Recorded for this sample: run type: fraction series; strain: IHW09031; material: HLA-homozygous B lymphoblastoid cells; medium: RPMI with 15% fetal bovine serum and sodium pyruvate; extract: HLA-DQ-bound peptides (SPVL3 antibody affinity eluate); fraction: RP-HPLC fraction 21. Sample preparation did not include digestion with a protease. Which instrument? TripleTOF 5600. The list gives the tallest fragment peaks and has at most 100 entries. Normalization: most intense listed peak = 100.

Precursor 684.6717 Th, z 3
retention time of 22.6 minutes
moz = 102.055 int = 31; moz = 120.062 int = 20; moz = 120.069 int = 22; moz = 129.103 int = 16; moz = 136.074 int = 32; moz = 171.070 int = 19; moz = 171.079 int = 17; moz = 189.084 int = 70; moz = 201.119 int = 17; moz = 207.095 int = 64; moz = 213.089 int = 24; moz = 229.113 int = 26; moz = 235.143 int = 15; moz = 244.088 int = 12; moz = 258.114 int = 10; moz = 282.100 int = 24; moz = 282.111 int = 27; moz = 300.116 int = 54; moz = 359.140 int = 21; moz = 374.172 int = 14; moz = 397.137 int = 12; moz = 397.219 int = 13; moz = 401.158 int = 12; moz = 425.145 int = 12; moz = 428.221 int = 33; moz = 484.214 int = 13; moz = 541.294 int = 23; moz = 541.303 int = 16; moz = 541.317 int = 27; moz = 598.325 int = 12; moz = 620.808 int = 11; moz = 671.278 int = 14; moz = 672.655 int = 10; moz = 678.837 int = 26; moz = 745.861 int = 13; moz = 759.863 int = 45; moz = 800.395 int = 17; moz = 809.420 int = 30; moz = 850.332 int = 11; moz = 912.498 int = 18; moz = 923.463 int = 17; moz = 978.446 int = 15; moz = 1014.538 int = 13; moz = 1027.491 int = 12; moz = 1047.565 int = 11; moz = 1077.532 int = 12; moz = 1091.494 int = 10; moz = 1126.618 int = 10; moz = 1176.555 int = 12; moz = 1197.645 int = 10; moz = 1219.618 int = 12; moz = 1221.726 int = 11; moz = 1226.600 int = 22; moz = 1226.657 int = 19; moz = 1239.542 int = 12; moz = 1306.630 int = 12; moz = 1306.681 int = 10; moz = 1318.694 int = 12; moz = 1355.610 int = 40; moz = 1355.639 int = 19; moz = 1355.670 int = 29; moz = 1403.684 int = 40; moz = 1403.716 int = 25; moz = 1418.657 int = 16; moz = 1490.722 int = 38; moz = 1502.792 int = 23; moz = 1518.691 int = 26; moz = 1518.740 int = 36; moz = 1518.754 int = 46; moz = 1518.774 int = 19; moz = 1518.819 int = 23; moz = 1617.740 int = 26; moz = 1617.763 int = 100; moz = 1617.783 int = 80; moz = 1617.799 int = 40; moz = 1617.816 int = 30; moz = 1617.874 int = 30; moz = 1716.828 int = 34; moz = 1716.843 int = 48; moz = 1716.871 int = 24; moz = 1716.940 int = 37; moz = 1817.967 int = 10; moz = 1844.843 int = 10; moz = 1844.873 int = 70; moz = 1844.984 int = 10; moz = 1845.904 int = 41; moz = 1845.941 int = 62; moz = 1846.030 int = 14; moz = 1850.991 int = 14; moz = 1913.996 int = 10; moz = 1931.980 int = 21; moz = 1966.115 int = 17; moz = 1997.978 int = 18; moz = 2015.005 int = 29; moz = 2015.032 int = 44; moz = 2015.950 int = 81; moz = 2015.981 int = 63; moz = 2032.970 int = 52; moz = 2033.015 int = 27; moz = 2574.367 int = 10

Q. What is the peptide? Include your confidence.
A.
1. DPSKIKWGDAGAEYVVEST: very strong

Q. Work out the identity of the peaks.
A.
* 120.069 = y1
* 207.095 = y2
* 213.089 = b2
* 300.116 = b3
* 428.221 = b4
* 541.294 = b5
* 912.498 = b8
* 1027.491 = b9
* 1226.600 = b12
* 1355.670 = b13
* 1518.740 = b14
* 759.863 = b14++
* 1617.783 = b15
* 809.420 = b15++
* 1716.871 = b16
* 1845.904 = b17
* 923.463 = b17++
* 102.055 = y1-H2O
* 189.084 = y2-H2O
* 282.111 = b3-H2O
* 800.395 = b15-H2O++
* 1490.722 = a14
* 258.114 = int. GAE
* 359.140 = int. WGD
* 136.074 = Y immonium

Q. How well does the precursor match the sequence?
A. Calc. m/z 684.6689, error +4.1 ppm.